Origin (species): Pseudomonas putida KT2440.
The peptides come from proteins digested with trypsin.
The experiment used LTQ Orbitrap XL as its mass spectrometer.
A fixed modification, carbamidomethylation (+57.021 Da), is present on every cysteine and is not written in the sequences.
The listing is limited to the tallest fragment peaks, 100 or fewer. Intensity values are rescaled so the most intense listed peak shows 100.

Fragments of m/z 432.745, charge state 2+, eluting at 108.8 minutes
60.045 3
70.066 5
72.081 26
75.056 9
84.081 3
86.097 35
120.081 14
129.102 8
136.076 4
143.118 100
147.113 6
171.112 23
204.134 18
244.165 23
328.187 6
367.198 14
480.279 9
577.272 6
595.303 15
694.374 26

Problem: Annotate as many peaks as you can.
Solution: imm(V) (72.081); imm(K-NH3) (84.081); imm(L/I) (86.097); y1-H2O (129.102); imm(Y) (136.076); a2 (143.118); y1 (147.113); b2 (171.112); y2 (204.134); IVD internal (328.187); y3 (367.198); y4 (480.279); y5 (595.303); y6 (694.374)

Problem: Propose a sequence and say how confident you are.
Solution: GIVDLYGK
Chance of being right: 99%
Competing matches: none in contention

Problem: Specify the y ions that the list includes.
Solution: y1, y2, y3, y4, y5 and y6.

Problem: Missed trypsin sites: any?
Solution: There are none.

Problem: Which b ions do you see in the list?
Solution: b2.